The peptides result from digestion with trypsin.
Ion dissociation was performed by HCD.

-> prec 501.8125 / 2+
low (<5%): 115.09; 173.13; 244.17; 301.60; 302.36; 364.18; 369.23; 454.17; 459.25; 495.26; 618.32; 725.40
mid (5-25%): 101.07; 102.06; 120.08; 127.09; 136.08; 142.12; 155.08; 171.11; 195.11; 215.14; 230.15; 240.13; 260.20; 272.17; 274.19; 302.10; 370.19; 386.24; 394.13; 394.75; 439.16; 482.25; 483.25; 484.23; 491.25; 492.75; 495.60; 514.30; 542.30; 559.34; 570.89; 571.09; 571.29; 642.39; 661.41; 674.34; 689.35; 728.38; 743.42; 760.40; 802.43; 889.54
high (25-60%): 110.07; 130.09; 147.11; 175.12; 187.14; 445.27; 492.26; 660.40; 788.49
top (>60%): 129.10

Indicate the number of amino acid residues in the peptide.
It has 9 residues.

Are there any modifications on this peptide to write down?
No, there is none to report.

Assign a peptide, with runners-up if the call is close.
- ITKTEVAIK, confident

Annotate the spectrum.
  147.11 y1 +K
  260.20 y2 +I
  559.34 y5 +EVA
  660.40 y6 +T
  788.49 y7 +K
  394.75 y7++
  889.54 y8 +T
  445.27 y8++
  215.14 b2 +IT
  743.42 b7
  129.10 y1-H2O
  130.09 y1-NH3
  642.39 y6-H2O
  386.24 y7-NH3++
  187.14 a2
  102.06 imm. E